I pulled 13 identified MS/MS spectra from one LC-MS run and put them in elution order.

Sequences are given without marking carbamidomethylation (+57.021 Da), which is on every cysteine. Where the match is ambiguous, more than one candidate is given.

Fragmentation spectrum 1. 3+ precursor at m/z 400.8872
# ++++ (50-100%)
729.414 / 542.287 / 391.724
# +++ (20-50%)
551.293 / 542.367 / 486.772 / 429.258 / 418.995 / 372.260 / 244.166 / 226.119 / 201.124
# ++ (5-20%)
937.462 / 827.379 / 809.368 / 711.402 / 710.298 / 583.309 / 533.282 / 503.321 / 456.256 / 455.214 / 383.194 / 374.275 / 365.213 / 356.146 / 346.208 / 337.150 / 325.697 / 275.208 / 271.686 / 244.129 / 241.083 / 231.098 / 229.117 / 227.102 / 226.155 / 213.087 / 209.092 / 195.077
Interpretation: VEDKPEEVKK
Conf.: 99%
Annotated peaks:
a2: 201.124
int(PE-H2O): 209.092
int(KP): 226.155
int(PE): 227.102
b2: 229.117
int(DK): 244.129
y2: 275.208
int(PEE): 356.146
y6²⁺: 365.213
y3: 374.275
y7²⁺: 429.258
b4-NH3: 455.214
y8²⁺: 486.772
y4: 503.321
y9-H2O²⁺: 542.287
y9²⁺: 551.293
int(PEEVK): 583.309
y6-H2O: 711.402
y6: 729.414
b7-H2O: 809.368
b7: 827.379

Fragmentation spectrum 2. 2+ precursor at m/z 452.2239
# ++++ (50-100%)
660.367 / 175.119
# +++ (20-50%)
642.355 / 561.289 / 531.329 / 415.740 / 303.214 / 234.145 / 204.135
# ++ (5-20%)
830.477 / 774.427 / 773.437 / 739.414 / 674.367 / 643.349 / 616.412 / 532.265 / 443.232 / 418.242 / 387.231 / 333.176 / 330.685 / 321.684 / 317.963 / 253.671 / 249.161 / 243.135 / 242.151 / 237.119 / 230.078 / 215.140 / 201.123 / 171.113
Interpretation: NDIEVEGK
Conf.: 90%
Annotated peaks:
y2: 204.135
b2: 230.078
y3: 333.176
y5: 561.289
y6: 674.367

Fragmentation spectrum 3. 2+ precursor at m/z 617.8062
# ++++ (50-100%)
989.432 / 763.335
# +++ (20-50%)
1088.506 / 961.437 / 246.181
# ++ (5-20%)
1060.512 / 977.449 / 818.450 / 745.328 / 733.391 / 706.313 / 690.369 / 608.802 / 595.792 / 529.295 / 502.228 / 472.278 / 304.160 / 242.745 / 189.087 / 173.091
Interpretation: TRDEGFGPEVK
Conf.: 99%
Annotated peaks:
y2: 246.181
y4: 472.278
b4: 502.228
y5: 529.295
p-H2O²⁺: 608.802
b6: 706.313
y7: 733.391
b7-H2O: 745.328
b7: 763.335
a9: 961.437
y9: 977.449
b9: 989.432
b10: 1088.506

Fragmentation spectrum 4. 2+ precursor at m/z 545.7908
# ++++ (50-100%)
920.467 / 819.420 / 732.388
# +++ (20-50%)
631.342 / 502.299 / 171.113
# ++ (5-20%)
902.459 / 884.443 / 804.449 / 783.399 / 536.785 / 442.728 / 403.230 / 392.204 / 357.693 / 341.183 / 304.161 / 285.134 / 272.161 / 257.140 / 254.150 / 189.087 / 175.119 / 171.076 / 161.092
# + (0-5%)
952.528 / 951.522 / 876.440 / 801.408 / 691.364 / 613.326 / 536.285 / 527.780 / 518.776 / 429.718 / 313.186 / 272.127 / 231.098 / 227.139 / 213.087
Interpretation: GITSTEVVER
Conf.: 99%
Annotated peaks:
int(TS-CO): 161.092
int(TS-H2O): 171.076
b2: 171.113
y1: 175.119
int(TS): 189.087
int(TE-H2O): 213.087
int(TE): 231.098
b3-H2O: 254.150
b3: 272.161
y2: 304.161
b4-H2O: 341.183
y6-H2O²⁺: 357.693
y3: 403.230
y4: 502.299
p-H2O²⁺: 536.785
y5-H2O: 613.326
y5: 631.342
y6: 732.388
y7-H2O: 801.408
y7: 819.420
y8-H2O: 902.459
y8: 920.467

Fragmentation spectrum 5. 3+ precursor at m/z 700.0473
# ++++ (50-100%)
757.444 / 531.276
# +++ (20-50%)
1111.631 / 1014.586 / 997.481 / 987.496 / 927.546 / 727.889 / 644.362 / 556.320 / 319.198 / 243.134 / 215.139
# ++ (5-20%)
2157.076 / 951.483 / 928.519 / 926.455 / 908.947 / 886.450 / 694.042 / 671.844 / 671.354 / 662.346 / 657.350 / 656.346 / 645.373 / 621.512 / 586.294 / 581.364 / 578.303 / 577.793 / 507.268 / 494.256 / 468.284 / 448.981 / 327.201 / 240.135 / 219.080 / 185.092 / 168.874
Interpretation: LEEKEEKTPSGIIIPDTAK
Conf.: 99%
Annotated peaks:
int(PS): 185.092
a2: 215.139
b2: 243.134
y3: 319.198
int(KTP): 327.201
int(PSGII): 468.284
b8²⁺: 494.256
y5: 531.276
y11²⁺: 556.320
int(PSGIII): 581.364
b10²⁺: 586.294
y6: 644.362
b12-H2O²⁺: 662.346
b12²⁺: 671.354
p-H2O³⁺: 694.042
b13²⁺: 727.889
y7: 757.444
b7: 886.450
y9: 927.546
b8: 987.496
y10: 1014.586
y11: 1111.631

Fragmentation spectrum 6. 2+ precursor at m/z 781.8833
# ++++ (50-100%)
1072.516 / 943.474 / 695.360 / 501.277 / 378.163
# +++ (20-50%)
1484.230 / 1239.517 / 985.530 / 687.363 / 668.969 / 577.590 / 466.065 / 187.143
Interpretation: VDYIEFTGHPTQR
Conf.: 90%
Annotated peaks:
b3: 378.163
y4: 501.277
y6: 695.360
y8: 943.474
y9: 1072.516

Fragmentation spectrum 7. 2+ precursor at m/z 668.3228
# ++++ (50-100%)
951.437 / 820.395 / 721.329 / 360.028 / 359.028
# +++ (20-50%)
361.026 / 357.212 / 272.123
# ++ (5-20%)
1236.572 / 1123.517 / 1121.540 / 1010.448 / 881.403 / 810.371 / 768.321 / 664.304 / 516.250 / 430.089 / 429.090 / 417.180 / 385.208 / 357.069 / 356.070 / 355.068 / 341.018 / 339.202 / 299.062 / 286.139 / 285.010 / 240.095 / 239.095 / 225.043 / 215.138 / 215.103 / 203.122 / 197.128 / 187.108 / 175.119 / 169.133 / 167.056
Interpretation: VDGIMVGCETVR
Conf.: 99%
Annotated peaks:
y1: 175.119
a2: 187.108
b2: 215.103
b3: 272.123
int(DGI): 286.139
a4: 357.212
b4: 385.208
int(DGIM): 417.180
b5: 516.250
y5: 664.304
y6: 721.329
y7: 820.395
y8: 951.437
y10: 1121.540
y11: 1236.572

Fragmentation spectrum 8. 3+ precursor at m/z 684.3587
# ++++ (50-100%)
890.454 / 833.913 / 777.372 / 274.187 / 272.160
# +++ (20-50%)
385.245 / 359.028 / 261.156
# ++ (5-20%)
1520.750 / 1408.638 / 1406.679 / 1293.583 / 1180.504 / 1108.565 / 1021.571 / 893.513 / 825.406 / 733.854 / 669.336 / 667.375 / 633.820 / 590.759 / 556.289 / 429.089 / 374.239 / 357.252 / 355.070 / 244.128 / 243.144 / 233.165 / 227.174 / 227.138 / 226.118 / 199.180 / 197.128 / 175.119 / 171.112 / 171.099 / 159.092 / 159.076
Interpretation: TGILLSEACRGEGGYLLNK
Conf.: 99%
Annotated peaks:
b2: 159.076
int(GI): 171.112
int(IL-CO): 199.180
int(IL): 227.174
y2-H2O: 243.144
y2-NH3: 244.128
y2: 261.156
b3: 272.160
a4: 357.252
y3: 374.239
b4: 385.245
y11²⁺: 633.820
y12²⁺: 669.336
y13²⁺: 733.854
y14²⁺: 777.372
y15-NH3²⁺: 825.406
y15²⁺: 833.913
y16²⁺: 890.454

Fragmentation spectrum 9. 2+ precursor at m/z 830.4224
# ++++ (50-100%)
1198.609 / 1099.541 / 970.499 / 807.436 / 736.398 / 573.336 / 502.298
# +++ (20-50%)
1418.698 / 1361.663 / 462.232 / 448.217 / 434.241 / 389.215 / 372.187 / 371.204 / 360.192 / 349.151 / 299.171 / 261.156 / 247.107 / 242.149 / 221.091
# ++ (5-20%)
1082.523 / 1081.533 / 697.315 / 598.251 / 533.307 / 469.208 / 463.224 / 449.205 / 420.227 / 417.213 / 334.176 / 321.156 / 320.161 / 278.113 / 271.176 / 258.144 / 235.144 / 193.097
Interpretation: GAIGYVEYAYAIQNK
Conf.: 99%
Annotated peaks:
int(GY-CO): 193.097
int(GY): 221.091
b3: 242.149
y2: 261.156
a4: 271.176
b4: 299.171
int(GYV): 320.161
int(IGY): 334.176
y3-H2O: 371.204
y3-NH3: 372.187
y3: 389.215
a5: 434.241
int(GYVE): 449.205
b5: 462.232
int(YAYA): 469.208
y4: 502.298
y5: 573.336
y6: 736.398
y7: 807.436
y8: 970.499
y9-H2O: 1081.533
y9-NH3: 1082.523
y9: 1099.541
y10: 1198.609
y11: 1361.663
y12: 1418.698

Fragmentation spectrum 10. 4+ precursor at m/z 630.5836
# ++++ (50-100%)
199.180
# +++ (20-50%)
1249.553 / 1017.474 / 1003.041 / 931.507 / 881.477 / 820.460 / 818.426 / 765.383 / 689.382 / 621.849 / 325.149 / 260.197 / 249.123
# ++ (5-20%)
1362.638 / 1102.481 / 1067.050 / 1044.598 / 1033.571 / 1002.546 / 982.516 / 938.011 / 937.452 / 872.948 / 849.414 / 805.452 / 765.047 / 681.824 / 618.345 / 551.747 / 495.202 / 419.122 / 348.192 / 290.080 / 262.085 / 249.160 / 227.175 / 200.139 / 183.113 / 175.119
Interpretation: LICEELGDRELFLLEADKDLK
Conf.: 98%
Annotated peaks:
a2: 199.180
b2: 227.175
y2: 260.197
int(CE-CO): 262.085
int(CE): 290.080
int(CEE): 419.122
y5: 618.345
y6: 689.382
y19³⁺: 765.047
y19³⁺ isotope: 765.383
y7: 818.426
y15-NH3²⁺: 872.948
y15²⁺: 881.477
y8: 931.507
y16²⁺: 938.011
y17²⁺: 1002.546
y17²⁺ isotope: 1003.041
y9: 1044.598
y18²⁺: 1067.050

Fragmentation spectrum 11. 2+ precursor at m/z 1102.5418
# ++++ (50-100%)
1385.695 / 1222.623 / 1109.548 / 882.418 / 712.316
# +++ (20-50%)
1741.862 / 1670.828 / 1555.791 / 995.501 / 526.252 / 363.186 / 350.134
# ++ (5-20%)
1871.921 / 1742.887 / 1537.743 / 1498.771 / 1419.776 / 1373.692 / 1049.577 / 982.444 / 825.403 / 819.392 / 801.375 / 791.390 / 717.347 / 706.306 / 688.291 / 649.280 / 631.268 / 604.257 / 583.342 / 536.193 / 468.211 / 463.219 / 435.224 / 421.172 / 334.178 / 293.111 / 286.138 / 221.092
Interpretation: LGYEADGLYINLGIGEYSEK
Conf.: 99%
Annotated peaks:
int(GY): 221.092
int(DGL): 286.138
int(YE): 293.111
b3: 334.178
int(GYE): 350.134
y3: 363.186
int(GYEA): 421.172
a4: 435.224
b4: 463.219
y4: 526.252
b6-H2O: 631.268
b6: 649.280
b7-H2O: 688.291
b7: 706.306
y6: 712.316
a8: 791.390
b8-H2O: 801.375
b8: 819.392
y7: 825.403
y8: 882.418
b9: 982.444
y9: 995.501
y10: 1109.548
y11: 1222.623
y12: 1385.695
y13: 1498.771
y14: 1555.791
y15: 1670.828
y16: 1741.862

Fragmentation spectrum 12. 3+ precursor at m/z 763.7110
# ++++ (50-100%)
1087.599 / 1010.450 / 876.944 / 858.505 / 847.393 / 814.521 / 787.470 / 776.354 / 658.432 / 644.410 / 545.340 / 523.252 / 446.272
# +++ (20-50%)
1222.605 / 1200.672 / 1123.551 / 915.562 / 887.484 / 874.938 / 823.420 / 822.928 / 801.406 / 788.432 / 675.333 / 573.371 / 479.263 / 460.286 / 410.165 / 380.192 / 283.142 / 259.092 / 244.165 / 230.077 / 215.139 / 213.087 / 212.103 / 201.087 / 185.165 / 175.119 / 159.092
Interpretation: DNPTIFPGPQVLYAWNEEAK
Conf.: 90%
Annotated peaks:
immonium W: 159.092
b2: 230.077
int(GPQ): 283.142
int(PGPQ): 380.192
b4-H2O: 410.165
int(PGPQV): 479.263
b5-H2O: 523.252
y6: 776.354
y14²⁺: 801.406
y7: 847.393
y15²⁺: 874.938
y8: 1010.450
y9: 1123.551
y10: 1222.605
Likely also present: GKEIIVMGAEDDLTGLAIALTR (3+, m/z 762.75): y1 175.119, y4 460.286, y5 573.371, y6 644.410, y9 915.562

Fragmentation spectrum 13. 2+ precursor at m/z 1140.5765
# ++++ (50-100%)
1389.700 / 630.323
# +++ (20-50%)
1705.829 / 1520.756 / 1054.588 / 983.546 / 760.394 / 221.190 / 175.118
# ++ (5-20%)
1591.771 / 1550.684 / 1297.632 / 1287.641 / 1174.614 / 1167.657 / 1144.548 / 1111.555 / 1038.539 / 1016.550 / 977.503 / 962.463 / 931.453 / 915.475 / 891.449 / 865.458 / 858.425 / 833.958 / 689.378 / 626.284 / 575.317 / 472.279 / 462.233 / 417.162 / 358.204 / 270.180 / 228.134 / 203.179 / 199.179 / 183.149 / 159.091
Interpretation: AGVSFINAMPTFIVSDPEWAK
Conf.: 90%
Annotated peaks:
immonium W: 159.091
b3: 228.134
b5: 462.233
b6: 575.317
y5: 630.323
b8: 760.394
b9: 891.449
y8: 931.453
y12: 1389.700
y13: 1520.756
y14: 1591.771
y15: 1705.829

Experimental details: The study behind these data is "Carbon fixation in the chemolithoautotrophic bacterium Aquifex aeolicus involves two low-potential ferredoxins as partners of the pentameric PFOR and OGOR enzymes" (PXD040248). Taxon: Aquifex aeolicus. Conditions of this sample: strain: VF5; material: cells; medium: SME mineral medium with H2/CO2 and thiosulfate; time: late exponential phase; extract: soluble fraction. Enzyme: trypsin. Spectra from Q Exactive, fragmentation method HCD.